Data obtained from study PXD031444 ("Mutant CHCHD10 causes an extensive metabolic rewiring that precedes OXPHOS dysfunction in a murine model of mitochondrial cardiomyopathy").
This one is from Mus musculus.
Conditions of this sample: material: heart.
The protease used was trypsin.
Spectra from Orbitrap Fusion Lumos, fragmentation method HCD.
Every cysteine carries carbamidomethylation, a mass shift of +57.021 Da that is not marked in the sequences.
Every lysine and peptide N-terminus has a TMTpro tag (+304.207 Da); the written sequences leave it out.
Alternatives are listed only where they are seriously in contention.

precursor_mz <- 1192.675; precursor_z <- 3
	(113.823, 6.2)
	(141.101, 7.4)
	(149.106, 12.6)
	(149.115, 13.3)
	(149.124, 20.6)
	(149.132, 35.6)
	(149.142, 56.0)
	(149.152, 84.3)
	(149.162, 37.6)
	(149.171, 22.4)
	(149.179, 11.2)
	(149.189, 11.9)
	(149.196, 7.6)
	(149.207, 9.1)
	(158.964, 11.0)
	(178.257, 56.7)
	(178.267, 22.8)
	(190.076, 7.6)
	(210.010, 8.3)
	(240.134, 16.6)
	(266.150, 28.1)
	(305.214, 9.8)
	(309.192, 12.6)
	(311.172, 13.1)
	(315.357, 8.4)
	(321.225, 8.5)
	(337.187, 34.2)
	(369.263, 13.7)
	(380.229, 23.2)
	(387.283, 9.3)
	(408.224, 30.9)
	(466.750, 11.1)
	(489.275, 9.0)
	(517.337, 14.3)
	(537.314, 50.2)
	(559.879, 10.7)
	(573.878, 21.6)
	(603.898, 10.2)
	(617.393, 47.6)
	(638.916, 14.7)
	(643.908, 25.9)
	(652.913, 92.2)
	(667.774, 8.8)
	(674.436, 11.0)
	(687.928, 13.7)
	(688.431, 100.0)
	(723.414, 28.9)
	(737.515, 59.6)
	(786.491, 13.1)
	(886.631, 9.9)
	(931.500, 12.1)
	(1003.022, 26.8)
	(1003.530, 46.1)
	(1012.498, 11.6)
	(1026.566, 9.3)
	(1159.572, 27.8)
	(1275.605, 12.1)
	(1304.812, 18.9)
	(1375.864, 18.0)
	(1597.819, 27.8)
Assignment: KPAAGLSAAPVPPAAAPLLDFSSDSVPPAPR
Match probability: 0.90
Modified residues: only the fixed ones
Calculated monoisotopic mass: 3575.0008 Da
Intensity explained: 55%
Cleavages seen: 12 of 30
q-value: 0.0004
Protein match: Reticulon-4 (Rtn4, Q99P72)
Protein positions: 59-89
Residues the ladder does not order: P2-G5, P10-V11, P12-A16, P17-D20, S22-D24, S25-V26, P27-R31
Fragment ions: 240.134 is int(PAA) | 266.150 is int(PPA) | 305.214 is intact tag | 311.172 is int(PAAA) | 337.187 is int(PPAA) | 369.263 is b1²⁺ | 408.224 is int(PPAAA) | 517.337 is b5²⁺ | 537.314 is y5 | 573.878 is b6²⁺ | 617.393 is b7²⁺ | 643.908 is b8-H2O²⁺ | 652.913 is b8²⁺ | 688.431 is b9²⁺ | 723.414 is y7 | 737.515 is b1 | 786.491 is b11²⁺ | 1003.022 is y20²⁺ | 1003.530 is y20²⁺ iso1 | 1012.498 is y10 | 1159.572 is y11 | 1304.812 is b8 | 1375.864 is b9 | 1597.819 is y15